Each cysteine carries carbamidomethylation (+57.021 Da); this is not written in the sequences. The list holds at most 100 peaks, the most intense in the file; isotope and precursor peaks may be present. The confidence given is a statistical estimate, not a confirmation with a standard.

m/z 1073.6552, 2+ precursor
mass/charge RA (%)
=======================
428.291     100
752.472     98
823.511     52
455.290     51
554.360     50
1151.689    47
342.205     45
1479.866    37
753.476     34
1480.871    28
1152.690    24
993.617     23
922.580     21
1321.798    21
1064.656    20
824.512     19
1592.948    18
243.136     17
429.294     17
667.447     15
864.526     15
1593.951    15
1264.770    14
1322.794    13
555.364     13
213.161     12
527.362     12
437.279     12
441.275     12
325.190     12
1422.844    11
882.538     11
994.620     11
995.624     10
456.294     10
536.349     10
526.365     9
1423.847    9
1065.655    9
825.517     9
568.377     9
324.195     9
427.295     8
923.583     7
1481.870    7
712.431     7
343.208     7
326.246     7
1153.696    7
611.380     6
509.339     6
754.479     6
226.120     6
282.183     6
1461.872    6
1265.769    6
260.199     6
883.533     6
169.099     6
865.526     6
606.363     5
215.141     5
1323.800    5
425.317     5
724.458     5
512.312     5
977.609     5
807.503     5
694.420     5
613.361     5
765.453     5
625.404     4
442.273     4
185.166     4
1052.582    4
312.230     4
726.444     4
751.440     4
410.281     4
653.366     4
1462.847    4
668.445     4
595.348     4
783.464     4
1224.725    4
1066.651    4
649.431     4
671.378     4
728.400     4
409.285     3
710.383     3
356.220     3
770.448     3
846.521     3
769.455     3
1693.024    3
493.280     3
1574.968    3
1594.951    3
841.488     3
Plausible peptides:
- ELVLVIGTGISAAVAPQVPALK (99%)
Modifications: none; Precursor error: +8.6 ppm; Explained intensity: 89%; Bonds covered: 17 of 21; Species: Homo sapiens; Order taken from the database: E1-L2, P16-Q17, P19-A20, L21-K22
Fragment ions: {"169.099": "internal AP", "185.166": "internal LV-CO", "213.161": "internal LV", "215.141": "a2", "226.120": "internal PQ", "243.136": "b2", "260.199": "y2", "282.183": "internal PAL", "312.230": "internal VLV", "324.195": "b3-H2O", "325.190": "internal PQV", "326.246": "internal LVL", "342.205": "b3", "343.208": "b3 M+1", "410.281": "y4-H2O", "425.317": "internal LVLV", "427.295": "a4", "428.291": "y4", "429.294": "y4 M+1", "437.279": "b4-H2O", "455.290": "b4", "456.294": "b4 M+1", "493.280": "internal PQVPA", "526.365": "a5", "527.362": "y5", "536.349": "b5-H2O", "554.360": "b5", "555.364": "b5 M+1", "606.363": "internal PQVPAL", "649.431": "b6-H2O", "667.447": "b6", "668.445": "b6 M+1", "752.472": "y7", "753.476": "y7 M+1", "754.479": "y7 M+2", "807.503": "b8-H2O", "823.511": "y8", "824.512": "y8 M+1", "825.517": "y8 M+2", "846.521": "y18++", "864.526": "b9-H2O", "865.526": "b9-H2O M+1", "882.538": "b9", "922.580": "y9", "923.583": "y9 M+1", "977.609": "b10-H2O", "993.617": "y10", "994.620": "y10 M+1", "995.624": "y10 M+2", "1064.656": "y11", "1065.655": "y11 M+1", "1066.651": "y11 M+2", "1151.689": "y12", "1152.690": "y12 M+1", "1153.696": "y12 M+2", "1224.725": "b13", "1264.770": "y13", "1265.769": "y13 M+1", "1321.798": "y14", "1322.794": "y14 M+1", "1323.800": "y14 M+2", "1422.844": "y15", "1423.847": "y15 M+1", "1462.847": "y16-NH3", "1479.866": "y16", "1480.871": "y16 M+1", "1481.870": "y16 M+2", "1592.948": "y17", "1593.951": "y17 M+1", "1594.951": "y17 M+2"}

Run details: The sample derives from Homo sapiens. Proteins were cut into peptides with trypsin. Ion dissociation was performed by HCD.